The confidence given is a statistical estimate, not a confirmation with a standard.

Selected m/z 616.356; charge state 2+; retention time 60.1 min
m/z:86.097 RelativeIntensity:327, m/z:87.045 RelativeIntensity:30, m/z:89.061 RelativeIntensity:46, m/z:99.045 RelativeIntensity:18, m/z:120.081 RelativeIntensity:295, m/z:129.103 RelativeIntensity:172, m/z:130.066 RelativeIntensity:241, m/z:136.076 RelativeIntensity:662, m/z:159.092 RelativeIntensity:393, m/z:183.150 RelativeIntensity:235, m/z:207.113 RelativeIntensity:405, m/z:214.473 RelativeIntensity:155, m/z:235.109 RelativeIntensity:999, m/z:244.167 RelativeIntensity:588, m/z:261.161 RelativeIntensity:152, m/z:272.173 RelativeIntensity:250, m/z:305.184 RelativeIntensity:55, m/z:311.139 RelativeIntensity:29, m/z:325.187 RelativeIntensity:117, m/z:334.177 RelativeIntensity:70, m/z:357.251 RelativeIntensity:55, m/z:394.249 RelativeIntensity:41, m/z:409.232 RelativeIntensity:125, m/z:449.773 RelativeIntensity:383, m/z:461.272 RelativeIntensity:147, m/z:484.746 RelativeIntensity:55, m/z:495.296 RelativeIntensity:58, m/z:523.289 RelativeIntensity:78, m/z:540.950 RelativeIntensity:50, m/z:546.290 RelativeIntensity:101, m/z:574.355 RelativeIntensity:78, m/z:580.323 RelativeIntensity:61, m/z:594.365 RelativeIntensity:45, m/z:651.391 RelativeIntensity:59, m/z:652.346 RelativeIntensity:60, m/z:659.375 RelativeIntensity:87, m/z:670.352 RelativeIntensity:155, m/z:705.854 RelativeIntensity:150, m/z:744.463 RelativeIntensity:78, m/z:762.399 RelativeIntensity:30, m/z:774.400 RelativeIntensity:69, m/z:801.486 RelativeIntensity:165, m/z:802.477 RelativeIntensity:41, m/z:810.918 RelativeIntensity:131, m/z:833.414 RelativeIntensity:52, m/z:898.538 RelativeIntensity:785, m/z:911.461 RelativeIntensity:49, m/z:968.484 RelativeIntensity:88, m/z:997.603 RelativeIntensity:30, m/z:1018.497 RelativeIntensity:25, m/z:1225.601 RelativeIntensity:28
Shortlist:
1. YAVPGGLIGVGTK [0.99]
Molecular formula: C57H94N14O16; Calculated mass: 1230.6972 Da; Intensity explained: 53%; Backbone bonds with an ion: 7 of 12; From protein: protein-synthesizing GTPase (PF3D7_1410600, Q8ILY9); Residues: 324-336; Protein's organism: Plasmodium falciparum; Observed mass: 1230.697 Da; Order not shown by the fragments: Y1-A2, G6-L7, G9-V10, G11-K13
Fragment assignments: 86.097 is immonium L/I, 129.103 is y1-H2O, 136.076 is immonium Y, 207.113 is a2, 235.109 is b2, 305.184 is y3, 325.187 is internal AVPG, 334.177 is b3, 449.773 is y10++, 461.272 is y5, 495.296 is internal PGGLIG, 574.355 is y6, 744.463 is y8, 801.486 is y9, 898.538 is y10, 997.603 is y11

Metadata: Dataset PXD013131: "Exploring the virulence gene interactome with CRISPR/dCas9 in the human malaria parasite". The sample analysed here came from Plasmodium falciparum 3D7. Experimental condition: strain: 3D7. Protease for the digest: trypsin. Measured on Q Exactive HF-X (HCD).